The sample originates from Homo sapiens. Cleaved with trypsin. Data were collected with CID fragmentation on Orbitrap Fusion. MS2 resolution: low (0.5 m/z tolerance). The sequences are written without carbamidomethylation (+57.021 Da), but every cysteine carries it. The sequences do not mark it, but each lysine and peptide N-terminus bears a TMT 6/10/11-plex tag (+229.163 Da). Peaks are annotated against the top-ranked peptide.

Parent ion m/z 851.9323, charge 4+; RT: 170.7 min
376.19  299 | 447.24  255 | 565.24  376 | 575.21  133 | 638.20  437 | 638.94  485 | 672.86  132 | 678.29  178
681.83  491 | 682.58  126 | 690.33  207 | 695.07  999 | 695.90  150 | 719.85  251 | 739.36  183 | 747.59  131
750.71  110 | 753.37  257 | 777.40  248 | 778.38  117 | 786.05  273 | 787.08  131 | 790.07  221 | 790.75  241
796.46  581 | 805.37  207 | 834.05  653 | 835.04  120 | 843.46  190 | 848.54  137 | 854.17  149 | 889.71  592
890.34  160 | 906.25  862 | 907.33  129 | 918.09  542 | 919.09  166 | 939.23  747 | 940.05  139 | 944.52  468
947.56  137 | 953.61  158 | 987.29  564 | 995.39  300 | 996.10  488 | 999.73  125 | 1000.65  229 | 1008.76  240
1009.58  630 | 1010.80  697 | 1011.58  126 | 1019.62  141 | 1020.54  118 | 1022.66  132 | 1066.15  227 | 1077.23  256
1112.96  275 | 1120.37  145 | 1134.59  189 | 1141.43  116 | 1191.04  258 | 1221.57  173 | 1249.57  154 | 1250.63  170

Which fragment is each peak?
376.19 [y1] | 447.24 [y2] | 575.21 [y3] | 690.33 [y4] | 805.37 [y5] | 906.25 [y6] | 1019.62 [y7] | 1249.57 [y9] | 786.05 [y12^2+] | 843.46 [y13^2+] | 1191.04 [y19^2+] | 638.20 [b9^2+] | 695.07 [b10^2+] | 918.09 [b14^2+] | 953.61 [b15^2+] | 834.05 [b20^3+] | 1010.80 [b25^3+] | 681.83 [b16^3+ or y10^2+] | 944.52 [b15-H2O^2+ or b23^3+] | 907.33 [y6 iso1]

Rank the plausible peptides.
1. MDEYVASLHLPSFDAHLTELTDDQAK: 99%

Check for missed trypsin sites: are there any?
The peptide contains none.

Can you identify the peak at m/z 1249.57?
The identity of the m/z 1249.57 peak is y9: the last 9 residues (TELTDDQAK), charge 1+.

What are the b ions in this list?
b9, b10, b14, b15, b20 and b25.